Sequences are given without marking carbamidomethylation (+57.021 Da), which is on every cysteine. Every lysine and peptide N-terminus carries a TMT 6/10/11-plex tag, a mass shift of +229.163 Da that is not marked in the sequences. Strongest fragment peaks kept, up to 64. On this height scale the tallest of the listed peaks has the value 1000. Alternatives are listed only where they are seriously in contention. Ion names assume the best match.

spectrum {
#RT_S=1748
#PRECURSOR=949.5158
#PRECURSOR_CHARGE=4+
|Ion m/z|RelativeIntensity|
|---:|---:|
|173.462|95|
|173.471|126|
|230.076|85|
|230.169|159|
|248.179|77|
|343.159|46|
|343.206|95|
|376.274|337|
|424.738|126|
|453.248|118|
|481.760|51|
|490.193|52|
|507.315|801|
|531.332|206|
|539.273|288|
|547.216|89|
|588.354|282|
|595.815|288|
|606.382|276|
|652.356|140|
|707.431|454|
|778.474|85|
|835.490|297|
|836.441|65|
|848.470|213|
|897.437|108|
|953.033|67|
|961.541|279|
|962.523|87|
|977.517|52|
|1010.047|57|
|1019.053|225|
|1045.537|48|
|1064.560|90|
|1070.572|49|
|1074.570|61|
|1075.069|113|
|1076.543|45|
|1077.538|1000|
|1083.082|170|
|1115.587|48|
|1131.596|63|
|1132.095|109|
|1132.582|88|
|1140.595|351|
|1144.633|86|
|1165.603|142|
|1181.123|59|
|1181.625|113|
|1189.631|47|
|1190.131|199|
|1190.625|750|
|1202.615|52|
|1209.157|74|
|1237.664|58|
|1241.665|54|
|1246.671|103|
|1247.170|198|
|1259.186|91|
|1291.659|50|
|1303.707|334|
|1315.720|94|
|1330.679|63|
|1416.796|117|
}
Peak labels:
376.274 y1 +K
507.315 y2 +M
606.382 y3 +V
707.431 y4 +T
778.474 y5 +A
835.490 y6 +G
1064.560 y8 +ND
1165.603 y9 +T
961.541 y14++
1019.053 y15++ +N[Deamidated]
1083.082 y16++ +Q
1140.595 y17++ +D
1190.131 y18++ +V
1246.671 y19++ +L
531.332 b3 +STL
588.354 b4 +G
848.470 b6 +PY
1077.538 b9 +GGD
1190.625 b10 +L
1303.707 b11 +L
1416.796 b12 +L
1144.633 b18++
1259.186 b20++ +QT
1315.720 b21++ +I
953.033 y14-NH3++
1010.047 y15-H2O++
1074.570 y16-NH3++
1131.596 y17-H2O++
1181.123 y18-H2O++
1181.625 y18-NH3++
1237.664 y19-H2O++
230.076 internal ND
343.159 internal VDQ
490.193 internal PYGGD
230.169 cleaved tag
1075.069 y16-NH3++ isotope
1132.095 y17-H2O++ isotope
1247.170 y19++ isotope
Hits: {"STLGPYGGDLLLVDQN[Deamidated]GKQTITNDGATVMK": "98%"}
Mods: deamidation on N16
Formula: C157[13C]12H279N38[15N]3O54S
Share of listed intensity explained: 77%
Bonds covered: 21 of 29
Protein: T-complex protein 1 subunit eta (CTHT_0018870, G0S2X8)
Neutral mass: 3794.034 Da

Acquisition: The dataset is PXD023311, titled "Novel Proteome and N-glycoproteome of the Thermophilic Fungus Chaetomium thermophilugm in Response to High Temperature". The sample material stems from Thermochaetoides thermophila. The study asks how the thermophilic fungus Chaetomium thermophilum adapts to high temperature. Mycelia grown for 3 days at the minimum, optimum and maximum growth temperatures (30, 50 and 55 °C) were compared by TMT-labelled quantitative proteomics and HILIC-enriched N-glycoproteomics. Recorded for this sample: strain: CGMCC 3.17990; material: mycelium; medium: CCM medium; time: 3 days growth; temperature: 30, 50 and 55 °C mixed in one TMT set; fraction: 3. Proteolytic enzyme: trypsin. Instrument used: Q Exactive Plus. Fragmentation used: HCD.